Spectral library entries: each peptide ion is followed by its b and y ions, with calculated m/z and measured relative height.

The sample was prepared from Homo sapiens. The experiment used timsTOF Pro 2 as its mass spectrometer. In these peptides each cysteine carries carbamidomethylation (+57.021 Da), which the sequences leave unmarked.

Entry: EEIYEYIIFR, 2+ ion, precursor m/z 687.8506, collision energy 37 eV
535.240=100(b4) 548.355=62(y4) 664.282=44(b5) 711.419=29(y5) 840.461=33(y6)
1003.525=48(y7) 1116.609=57(y8)

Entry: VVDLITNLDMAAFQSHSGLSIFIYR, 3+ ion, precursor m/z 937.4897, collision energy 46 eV
314.171=50(b3) 427.255=73(b4) 540.339=77(b5) 598.335=68(y4) 641.387=14(b6)
711.419=46(y5) 777.907=53(y13^2) 798.451=52(y6) 813.425=22(y14^2) 868.514=37(b8)
914.464=100(y16^2) 968.556=35(y8) 971.978=73(y17^2) 983.541=20(b9) 1028.520=40(y18^2)
1050.525=30(b20^2) 1055.588=47(y9) 1085.541=60(y19^2) 1136.065=52(y20^2) 1192.607=56(y21^2)
1192.647=22(y10) 1249.149=49(y22^2) 1279.679=31(y11) 1306.662=40(y23^2) 1407.738=26(y12)

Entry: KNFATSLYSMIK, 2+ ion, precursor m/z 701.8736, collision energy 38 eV
260.197=33(y2) 390.214=53(b3) 391.237=45(y3) 461.251=41(b4) 478.269=36(y4)
562.298=45(b5) 641.333=79(y5) 649.330=40(b6) 754.417=20(y6) 762.414=37(b7)
841.449=51(y7) 925.478=18(b8) 942.496=70(y8) 1012.510=36(b9) 1013.534=100(y9)
1143.550=34(b10) 1160.602=30(y10) 1256.634=17(b11) 1274.645=16(y11)

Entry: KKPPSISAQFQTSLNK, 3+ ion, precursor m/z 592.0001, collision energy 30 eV
461.272=63(y4) 469.277=65(b9^2) 562.291=100(y10^2) 562.320=65(y5) 651.419=72(b6)
690.378=58(y6) 700.880=77(b13^2) 759.402=33(y14^2) 814.444=65(b15^2) 837.446=45(y7)
937.547=32(b9) 965.505=66(y8) 1036.542=66(y9) 1084.615=36(b10)